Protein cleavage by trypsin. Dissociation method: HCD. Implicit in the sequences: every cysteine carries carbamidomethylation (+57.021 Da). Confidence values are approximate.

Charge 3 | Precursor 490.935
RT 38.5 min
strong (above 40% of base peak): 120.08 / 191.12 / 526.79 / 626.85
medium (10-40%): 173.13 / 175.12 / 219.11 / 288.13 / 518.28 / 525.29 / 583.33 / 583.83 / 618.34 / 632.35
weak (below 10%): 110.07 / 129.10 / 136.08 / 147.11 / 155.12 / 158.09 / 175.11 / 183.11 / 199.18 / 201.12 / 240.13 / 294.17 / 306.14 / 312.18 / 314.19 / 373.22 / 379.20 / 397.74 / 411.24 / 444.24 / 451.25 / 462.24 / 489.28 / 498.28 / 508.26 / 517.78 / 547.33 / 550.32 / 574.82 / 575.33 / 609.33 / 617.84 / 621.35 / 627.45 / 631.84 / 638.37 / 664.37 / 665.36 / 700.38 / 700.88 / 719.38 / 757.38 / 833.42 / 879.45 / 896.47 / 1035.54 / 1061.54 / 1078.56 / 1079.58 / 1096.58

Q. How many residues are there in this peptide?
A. It contains 13 residues.

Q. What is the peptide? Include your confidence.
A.
  AFSIGSNLNVHRR [99%]

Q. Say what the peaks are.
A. 120.08: Imm-F | 191.12: a2 | 626.85: y11^2 | 526.79: y9^2 | 175.12: y1 | 173.13: internal SI-CO | 219.11: b2 | 583.83: y10^2 iso1 | 583.33: y10^2 | 288.13: b3-H2O | 518.28: y9-NH3^2 | 618.34: y11-NH3^2 | 664.37: y5-NH3 | 306.14: b3 | 1035.54: y9-NH3 | 617.84: y11-H2O^2 | 498.28: y8^2 | 201.12: internal SI | 451.25: y3-NH3 | 294.17: internal HR | 110.07: Imm-H | 550.32: y4-NH3 | 517.78: y9-H2O^2 | 574.82: y10-NH3^2 | 397.74: y6^2 | 700.38: y12^2 | 183.11: internal SI-H2O | 158.09: y1-NH3 | 489.28: y8-H2O^2 | 314.19: y2-NH3